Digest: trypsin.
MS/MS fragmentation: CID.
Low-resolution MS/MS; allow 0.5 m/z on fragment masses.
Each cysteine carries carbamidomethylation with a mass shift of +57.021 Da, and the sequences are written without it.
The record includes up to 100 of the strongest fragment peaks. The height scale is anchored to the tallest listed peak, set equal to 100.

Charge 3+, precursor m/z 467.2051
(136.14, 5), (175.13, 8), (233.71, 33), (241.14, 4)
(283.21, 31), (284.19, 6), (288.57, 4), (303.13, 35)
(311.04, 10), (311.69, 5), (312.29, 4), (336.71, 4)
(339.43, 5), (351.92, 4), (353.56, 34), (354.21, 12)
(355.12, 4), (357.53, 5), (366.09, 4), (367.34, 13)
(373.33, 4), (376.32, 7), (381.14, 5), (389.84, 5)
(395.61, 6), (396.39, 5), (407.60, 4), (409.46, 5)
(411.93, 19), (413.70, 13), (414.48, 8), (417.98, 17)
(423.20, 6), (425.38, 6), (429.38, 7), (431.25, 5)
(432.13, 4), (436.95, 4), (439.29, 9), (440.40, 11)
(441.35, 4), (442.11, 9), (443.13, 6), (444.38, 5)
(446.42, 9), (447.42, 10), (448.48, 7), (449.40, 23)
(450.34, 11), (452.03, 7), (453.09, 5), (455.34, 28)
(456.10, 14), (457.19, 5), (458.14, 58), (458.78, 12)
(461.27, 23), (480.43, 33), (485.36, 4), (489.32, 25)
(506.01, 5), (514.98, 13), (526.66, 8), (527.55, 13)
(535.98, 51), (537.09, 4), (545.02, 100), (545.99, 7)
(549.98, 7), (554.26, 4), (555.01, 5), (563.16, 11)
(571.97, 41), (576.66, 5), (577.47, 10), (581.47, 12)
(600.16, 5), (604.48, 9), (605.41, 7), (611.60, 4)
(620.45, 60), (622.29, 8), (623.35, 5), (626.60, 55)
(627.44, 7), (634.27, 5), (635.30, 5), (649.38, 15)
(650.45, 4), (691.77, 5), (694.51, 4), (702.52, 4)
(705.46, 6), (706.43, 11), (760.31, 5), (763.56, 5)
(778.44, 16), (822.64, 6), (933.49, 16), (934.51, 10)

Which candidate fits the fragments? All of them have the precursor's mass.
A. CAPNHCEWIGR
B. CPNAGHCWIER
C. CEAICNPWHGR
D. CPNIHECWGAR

CPNIHECWGAR, labeled D. Matched b and y ions by option: 4 for A, 7 for B, 4 for C and 16 for D.

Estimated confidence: almost certain
Explained peaks: [(175.13, "y1"), (303.13, "y3"), (354.21, "b3-H2O"), (367.34, "b6-H2O^2"), (447.42, "b7-H2O^2"), (449.40, "y7-H2O^2"), (458.14, "y7^2"), (461.27, "precursor-H2O^3"), (485.36, "b4"), (489.32, "y4"), (514.98, "y8^2"), (571.97, "y9^2"), (604.48, "b10-H2O^2 or b5-H2O"), (620.45, "y10^2"), (622.29, "b5"), (649.38, "y5"), (650.45, "y5+i"), (778.44, "y6")]